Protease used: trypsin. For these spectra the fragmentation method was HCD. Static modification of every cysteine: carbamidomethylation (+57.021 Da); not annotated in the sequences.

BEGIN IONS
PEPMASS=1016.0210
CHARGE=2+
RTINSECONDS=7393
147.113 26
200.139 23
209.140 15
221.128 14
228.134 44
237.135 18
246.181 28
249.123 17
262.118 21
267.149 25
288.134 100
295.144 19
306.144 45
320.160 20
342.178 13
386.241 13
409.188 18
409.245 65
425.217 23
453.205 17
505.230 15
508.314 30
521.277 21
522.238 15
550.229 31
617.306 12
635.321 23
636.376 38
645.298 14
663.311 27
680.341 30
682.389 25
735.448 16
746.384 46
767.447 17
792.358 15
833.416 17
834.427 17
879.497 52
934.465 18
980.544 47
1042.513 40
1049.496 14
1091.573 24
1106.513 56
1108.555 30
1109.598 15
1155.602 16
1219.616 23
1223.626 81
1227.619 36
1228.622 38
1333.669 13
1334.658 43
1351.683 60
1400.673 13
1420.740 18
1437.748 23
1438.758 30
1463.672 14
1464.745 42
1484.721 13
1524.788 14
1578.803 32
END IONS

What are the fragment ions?
y1 147.11
int(NL-28) 200.14
int(NL) 228.13
y2 246.18
int(FN) 262.12
int(FF-28) 267.15
b3-18 288.13
int(FF) 295.14
b3 306.14
int(FFN) 409.19
y3 409.25
y4 508.31
b5-17 550.23
y5 636.38
b6-17 663.31
b6 680.34
y6 735.45
y8 879.50
y9 980.54
y10-17 1091.57
y11 1223.63
y12-18 1333.67
y12-17 1334.66
y12 1351.68
y14 1578.80

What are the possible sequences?
ASFFNLQDQTGSVQVYVK (probable)